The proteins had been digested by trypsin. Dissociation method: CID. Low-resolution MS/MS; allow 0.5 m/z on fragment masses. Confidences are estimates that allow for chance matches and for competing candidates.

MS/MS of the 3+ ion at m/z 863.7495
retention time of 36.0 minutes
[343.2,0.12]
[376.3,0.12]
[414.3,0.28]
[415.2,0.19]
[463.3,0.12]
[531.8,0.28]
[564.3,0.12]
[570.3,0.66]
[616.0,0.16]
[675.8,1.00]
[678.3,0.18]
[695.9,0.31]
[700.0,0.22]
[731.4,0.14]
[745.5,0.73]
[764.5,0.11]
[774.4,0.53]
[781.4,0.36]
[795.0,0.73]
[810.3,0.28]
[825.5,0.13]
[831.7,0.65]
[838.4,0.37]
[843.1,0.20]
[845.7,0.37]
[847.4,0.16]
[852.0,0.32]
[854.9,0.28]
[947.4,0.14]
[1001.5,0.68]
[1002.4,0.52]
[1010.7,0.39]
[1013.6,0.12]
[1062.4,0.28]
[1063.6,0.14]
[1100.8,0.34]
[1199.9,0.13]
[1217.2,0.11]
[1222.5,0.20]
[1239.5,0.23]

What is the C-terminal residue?
Lysine (K)

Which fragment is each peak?
y1 376.3
y2 463.3
y3 564.3
y4 678.3
y5 838.4
y6 1001.5
y11^2 764.5
b5 810.3
b6 947.4
b7 1062.4
b7^2 531.8
b9^2 616.0
b10^2 695.9
b11^2 745.5
b12^2 795.0
b15^2 1013.6
y6+i 1002.4
b7+i 1063.6

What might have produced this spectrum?
[TMT6plex]-SYC[Carbamidomethyl]GIHDPAC[Carbamidomethyl]VVYC[Carbamidomethyl]NTSK[TMT6plex]
ID confidence: 0.99

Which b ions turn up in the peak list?
b5, b6, b7, b9, b10, b11, b12 and b15.

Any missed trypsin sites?
There are none.

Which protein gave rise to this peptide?
Regulator of nonsense transcripts 1 (UPF1, Q92900), residues 124 to 141.

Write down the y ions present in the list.
y1, y2, y3, y4, y5, y6 and y11.